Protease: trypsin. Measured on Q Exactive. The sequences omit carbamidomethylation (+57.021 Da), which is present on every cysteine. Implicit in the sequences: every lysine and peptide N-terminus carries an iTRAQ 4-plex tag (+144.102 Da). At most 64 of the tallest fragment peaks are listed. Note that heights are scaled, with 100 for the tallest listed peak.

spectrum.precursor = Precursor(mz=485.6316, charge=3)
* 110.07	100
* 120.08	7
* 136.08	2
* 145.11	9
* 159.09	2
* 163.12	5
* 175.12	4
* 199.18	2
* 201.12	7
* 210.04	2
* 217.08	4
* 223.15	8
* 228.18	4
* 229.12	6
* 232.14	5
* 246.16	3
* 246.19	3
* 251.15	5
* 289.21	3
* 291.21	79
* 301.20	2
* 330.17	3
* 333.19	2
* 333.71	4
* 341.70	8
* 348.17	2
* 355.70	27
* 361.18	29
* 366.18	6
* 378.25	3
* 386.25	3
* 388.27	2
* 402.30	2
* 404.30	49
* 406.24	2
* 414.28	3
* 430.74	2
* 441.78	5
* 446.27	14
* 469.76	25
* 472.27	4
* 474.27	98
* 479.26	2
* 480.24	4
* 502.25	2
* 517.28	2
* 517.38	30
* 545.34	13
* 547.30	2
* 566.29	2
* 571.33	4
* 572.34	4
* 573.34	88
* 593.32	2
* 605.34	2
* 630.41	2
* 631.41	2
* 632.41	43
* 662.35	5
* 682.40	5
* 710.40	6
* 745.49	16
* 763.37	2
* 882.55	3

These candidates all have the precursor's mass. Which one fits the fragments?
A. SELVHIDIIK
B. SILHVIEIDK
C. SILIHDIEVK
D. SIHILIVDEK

Select A (SELVHIDIIK). Ion types: b and y; matched: 14 for A, 3 for B, 3 for C and 2 for D.

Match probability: 0.99
Marked peaks: imm H at 110.07, b3 at 474.27, b4 at 573.34, y1 at 291.21, y2 at 404.30, y4 at 632.41, y3 at 517.38, b2 at 361.18, b5++ at 355.70, b7++ at 469.76, y5 at 745.49, a3 at 446.27, a4 at 545.34, cleaved tag at 145.11, internal HI-CO at 223.15, internal ID-CO at 201.12, internal ID at 229.12, b5 at 710.40, internal HID at 366.18, b1 at 232.14, y6++ at 441.78, internal HI at 251.15, a5 at 682.40, y6 at 882.55, a2 at 333.19, internal ELVH at 479.26